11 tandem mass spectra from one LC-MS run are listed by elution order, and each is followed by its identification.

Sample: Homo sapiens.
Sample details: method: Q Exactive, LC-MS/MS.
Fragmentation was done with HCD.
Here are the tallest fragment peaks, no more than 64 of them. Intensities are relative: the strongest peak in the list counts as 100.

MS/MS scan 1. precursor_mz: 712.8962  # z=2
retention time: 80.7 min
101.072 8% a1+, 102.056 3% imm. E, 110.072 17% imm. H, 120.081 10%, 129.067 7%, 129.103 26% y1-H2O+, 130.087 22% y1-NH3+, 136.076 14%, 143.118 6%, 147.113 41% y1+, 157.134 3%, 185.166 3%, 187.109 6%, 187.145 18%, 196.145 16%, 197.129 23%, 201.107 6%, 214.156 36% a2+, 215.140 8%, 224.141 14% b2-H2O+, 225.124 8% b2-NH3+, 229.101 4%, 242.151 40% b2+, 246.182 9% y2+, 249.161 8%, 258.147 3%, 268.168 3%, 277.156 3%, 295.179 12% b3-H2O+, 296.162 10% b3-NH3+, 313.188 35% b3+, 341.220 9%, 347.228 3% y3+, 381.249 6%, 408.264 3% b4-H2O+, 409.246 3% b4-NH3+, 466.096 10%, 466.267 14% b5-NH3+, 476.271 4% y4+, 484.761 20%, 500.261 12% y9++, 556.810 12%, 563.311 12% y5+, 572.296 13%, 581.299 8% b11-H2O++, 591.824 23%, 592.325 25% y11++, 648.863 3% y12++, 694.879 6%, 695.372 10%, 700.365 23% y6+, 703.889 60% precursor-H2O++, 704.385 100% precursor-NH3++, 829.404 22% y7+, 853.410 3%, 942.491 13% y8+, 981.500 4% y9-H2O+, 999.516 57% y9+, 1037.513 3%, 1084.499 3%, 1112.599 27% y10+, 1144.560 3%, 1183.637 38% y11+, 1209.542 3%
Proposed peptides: {"QLALGLEHSETVK": "high, 99%"}
Residues whose order the peaks leave open: none

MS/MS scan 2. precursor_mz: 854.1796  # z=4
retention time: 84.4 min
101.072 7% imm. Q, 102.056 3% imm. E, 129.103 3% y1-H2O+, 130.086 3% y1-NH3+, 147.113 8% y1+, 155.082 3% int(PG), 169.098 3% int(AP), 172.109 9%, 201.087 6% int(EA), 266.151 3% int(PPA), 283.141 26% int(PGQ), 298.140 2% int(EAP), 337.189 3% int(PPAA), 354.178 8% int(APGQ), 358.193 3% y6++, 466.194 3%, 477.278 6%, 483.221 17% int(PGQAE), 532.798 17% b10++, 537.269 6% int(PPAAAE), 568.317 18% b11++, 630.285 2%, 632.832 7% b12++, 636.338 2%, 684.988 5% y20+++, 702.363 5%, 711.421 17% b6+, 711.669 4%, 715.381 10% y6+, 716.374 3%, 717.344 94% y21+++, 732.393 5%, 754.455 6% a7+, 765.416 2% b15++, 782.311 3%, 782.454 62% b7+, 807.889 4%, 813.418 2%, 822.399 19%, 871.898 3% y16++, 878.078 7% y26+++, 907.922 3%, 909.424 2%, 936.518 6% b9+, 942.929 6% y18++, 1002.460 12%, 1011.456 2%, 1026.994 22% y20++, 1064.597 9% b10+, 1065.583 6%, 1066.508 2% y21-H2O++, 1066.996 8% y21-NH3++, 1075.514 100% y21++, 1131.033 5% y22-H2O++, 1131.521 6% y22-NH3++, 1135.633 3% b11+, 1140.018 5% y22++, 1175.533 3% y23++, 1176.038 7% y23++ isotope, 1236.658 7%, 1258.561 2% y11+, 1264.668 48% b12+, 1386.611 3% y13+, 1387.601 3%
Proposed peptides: {"LLRAQEAPGQAEPPAAAEVQGAGNENEPREADK": "fairly high, 90%"}
Residues whose order the peaks leave open: L1-E6, P8-G9, P14-A15, E18-Q20, G21-A22, G23-E27, P28-D32

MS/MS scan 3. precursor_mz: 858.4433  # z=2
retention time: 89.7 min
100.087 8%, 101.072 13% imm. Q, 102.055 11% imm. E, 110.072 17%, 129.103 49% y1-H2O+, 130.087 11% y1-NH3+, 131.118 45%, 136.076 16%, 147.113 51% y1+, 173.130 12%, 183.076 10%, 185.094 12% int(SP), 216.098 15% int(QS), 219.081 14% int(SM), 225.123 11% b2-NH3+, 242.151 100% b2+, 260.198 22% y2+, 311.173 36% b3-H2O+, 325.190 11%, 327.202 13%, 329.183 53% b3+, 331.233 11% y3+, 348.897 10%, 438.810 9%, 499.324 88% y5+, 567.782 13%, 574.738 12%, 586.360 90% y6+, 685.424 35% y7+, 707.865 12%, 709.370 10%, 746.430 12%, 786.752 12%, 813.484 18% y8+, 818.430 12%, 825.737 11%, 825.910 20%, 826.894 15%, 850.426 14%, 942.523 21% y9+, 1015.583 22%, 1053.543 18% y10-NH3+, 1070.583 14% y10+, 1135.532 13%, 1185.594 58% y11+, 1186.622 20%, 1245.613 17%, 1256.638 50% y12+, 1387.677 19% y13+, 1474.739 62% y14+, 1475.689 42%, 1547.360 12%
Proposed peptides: {"LQSMADQEQVSPAAIK": "high, 99%"}
Residues whose order the peaks leave open: L1-Q2, P12-A13

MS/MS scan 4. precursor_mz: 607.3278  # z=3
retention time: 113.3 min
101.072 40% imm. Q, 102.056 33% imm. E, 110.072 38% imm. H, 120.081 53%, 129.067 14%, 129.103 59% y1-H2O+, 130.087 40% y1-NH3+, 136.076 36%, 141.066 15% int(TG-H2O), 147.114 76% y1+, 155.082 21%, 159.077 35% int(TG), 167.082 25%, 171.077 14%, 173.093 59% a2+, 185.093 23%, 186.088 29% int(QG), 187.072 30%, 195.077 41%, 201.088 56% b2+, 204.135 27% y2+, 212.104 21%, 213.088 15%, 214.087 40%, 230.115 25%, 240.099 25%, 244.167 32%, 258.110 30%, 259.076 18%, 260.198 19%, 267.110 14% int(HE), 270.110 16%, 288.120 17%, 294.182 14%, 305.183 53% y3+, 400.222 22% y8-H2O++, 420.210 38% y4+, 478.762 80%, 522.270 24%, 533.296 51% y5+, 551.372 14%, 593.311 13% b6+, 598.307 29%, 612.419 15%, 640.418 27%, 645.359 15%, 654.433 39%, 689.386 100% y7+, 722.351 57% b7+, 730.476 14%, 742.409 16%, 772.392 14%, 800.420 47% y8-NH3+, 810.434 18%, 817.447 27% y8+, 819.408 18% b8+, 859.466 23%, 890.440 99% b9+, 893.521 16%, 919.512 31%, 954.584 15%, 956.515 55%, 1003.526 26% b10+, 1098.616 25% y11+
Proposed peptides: {"AELAAHEPAIQGVLDTGK": "high, 98%"}
Residues whose order the peaks leave open: A1-E2, L3-H6, G12-V13

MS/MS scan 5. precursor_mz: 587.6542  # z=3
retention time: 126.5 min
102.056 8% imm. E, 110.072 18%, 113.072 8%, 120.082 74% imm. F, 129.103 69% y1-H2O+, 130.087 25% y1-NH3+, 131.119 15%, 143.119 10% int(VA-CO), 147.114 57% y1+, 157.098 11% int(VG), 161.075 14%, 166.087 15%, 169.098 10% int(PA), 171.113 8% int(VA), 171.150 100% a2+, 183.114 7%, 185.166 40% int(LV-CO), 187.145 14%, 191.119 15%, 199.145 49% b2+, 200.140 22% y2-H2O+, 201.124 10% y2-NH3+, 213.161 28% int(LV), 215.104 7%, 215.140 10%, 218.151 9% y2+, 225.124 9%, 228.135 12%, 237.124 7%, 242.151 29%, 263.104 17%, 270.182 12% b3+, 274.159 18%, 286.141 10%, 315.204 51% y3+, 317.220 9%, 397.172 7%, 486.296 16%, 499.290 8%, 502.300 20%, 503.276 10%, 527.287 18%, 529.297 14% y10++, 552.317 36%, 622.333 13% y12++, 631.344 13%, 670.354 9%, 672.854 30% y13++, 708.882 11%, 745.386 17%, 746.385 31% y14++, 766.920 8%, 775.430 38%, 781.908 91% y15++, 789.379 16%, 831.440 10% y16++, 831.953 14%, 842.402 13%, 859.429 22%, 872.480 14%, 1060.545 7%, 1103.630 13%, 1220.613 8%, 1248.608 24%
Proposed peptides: {"VVAFTADGERLVGMPAK": "high, 99%"}
Residues whose order the peaks leave open: A6-D7, G8-M14

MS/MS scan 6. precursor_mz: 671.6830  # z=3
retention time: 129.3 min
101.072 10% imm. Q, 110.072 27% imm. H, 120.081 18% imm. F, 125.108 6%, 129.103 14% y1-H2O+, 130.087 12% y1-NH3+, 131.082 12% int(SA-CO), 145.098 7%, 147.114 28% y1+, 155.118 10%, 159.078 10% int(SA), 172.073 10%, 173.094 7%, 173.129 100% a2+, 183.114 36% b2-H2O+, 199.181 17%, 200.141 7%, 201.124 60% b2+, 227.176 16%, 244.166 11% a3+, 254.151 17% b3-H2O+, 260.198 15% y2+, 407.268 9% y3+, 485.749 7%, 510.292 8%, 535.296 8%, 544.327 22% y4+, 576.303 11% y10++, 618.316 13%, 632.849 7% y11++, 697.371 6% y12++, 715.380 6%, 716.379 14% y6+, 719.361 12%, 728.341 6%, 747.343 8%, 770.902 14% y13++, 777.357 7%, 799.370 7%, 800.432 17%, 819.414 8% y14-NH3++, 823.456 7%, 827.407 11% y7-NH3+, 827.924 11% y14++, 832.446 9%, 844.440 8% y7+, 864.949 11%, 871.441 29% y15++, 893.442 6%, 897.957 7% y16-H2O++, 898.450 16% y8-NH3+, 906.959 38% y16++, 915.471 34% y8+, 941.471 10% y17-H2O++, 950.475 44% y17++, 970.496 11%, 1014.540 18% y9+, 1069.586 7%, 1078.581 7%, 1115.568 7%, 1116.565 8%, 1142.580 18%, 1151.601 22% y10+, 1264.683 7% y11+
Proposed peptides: {"LSASNFELHVAQGDHFIK": "high, 99%"}
Residues whose order the peaks leave open: G13-D14

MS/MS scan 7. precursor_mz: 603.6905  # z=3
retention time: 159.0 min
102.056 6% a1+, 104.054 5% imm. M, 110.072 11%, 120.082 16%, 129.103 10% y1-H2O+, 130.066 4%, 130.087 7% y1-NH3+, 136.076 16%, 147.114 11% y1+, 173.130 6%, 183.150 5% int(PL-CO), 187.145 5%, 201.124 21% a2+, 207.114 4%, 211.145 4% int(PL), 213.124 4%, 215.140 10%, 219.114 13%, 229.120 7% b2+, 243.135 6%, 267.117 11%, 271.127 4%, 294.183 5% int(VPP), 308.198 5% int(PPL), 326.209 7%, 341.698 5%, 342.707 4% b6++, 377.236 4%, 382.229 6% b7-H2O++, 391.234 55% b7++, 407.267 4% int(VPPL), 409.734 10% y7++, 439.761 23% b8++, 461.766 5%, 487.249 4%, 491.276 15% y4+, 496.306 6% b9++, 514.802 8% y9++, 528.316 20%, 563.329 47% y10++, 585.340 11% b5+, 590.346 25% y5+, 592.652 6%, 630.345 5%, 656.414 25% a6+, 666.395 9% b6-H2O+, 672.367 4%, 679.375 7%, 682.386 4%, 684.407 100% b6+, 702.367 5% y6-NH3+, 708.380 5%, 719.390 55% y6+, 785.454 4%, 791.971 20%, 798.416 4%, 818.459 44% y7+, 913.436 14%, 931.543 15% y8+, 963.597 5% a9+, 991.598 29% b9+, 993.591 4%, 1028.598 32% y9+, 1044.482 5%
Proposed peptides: {"EVRLSVPPLVEVMRGK": "high, 99%"}
Residues whose order the peaks leave open: E1-V2, R3-S5, M13-G15

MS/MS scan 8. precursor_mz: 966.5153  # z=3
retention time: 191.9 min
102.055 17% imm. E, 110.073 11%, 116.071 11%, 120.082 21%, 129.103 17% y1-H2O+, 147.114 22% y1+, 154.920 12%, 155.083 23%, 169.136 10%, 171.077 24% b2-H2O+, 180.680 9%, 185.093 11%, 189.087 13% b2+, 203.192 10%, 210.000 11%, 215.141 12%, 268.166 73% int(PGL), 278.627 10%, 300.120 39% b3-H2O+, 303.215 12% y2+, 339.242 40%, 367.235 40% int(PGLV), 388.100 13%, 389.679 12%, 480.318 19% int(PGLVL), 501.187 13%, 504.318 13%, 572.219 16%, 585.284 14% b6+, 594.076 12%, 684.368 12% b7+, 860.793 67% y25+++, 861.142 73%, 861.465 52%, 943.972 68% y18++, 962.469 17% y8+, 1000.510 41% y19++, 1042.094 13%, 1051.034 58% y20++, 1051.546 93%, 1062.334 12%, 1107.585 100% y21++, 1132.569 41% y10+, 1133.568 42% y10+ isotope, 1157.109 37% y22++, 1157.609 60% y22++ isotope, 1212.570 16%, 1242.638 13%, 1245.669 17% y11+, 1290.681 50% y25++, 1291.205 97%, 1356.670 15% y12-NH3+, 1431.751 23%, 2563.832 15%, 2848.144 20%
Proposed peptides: {"STEPGLVLTLGQGDVGQLGLGENVMERK": "fairly high, 90%"}
Residues whose order the peaks leave open: S1-T2, P4-L6, G11-Q17, G19-L20, G21-E26

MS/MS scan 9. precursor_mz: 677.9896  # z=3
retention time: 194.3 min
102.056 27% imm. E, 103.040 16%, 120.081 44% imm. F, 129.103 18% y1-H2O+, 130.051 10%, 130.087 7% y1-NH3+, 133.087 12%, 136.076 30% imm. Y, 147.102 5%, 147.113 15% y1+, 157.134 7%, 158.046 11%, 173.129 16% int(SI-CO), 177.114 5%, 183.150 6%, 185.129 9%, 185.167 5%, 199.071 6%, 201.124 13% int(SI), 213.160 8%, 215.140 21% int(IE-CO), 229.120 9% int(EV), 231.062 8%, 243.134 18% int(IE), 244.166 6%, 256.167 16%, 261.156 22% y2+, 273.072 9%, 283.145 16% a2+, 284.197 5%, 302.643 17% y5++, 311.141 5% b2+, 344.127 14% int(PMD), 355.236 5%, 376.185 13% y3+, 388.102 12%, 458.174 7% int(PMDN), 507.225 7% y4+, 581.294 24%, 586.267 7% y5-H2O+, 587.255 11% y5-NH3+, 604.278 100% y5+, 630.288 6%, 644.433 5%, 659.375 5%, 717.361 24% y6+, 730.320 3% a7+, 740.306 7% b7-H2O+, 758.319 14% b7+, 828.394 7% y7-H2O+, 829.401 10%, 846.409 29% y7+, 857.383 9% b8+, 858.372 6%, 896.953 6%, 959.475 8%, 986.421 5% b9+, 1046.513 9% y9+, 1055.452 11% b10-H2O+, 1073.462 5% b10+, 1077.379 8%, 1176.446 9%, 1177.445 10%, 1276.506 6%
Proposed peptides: {"YFGGFGEVESIELPMDNK": "high, 99%"}
Residues whose order the peaks leave open: Y1-F2, G3-E7

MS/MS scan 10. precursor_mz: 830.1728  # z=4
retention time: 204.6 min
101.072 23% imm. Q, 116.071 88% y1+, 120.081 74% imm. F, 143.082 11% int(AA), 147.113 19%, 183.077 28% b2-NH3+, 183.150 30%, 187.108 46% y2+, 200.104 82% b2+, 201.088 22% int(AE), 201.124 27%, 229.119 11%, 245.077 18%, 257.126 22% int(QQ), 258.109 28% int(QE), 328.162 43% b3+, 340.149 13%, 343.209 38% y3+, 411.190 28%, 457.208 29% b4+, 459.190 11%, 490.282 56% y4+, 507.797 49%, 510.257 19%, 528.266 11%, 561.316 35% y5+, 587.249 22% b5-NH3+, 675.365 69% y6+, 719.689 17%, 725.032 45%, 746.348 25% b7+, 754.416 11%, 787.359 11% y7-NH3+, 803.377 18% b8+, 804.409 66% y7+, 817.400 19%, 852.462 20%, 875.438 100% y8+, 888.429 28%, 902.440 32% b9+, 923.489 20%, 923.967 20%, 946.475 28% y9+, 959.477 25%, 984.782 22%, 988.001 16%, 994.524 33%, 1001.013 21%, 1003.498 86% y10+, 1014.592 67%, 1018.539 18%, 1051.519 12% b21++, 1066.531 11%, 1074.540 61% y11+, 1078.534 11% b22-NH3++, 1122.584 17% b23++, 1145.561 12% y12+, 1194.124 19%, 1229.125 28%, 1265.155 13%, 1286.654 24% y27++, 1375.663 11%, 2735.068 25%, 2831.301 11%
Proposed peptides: {"AQQEFAAGVFSNPAVRTAAANAAAGAAENAFRAP": "high, 99%"}
Residues whose order the peaks leave open: A1-Q2, F5-A7, F10-N21

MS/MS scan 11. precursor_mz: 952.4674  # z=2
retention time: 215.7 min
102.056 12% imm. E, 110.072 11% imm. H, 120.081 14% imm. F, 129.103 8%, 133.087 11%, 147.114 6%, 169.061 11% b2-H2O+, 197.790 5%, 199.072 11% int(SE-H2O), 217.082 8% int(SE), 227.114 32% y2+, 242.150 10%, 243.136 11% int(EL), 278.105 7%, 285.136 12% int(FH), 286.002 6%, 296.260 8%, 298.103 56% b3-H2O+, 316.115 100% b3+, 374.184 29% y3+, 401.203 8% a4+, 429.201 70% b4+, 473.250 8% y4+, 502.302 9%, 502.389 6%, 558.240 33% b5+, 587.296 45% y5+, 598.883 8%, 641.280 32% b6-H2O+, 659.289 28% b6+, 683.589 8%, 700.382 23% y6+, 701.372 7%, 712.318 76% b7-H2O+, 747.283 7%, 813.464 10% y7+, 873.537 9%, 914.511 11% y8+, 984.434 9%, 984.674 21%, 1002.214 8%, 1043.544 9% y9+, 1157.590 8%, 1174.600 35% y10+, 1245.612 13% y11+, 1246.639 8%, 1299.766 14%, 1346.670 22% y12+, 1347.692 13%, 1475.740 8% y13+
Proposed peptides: {"[Acetyl]-GSELETAMETLINVFHA": "high, 99%"}
Residues whose order the peaks leave open: G1-E3, H16-A17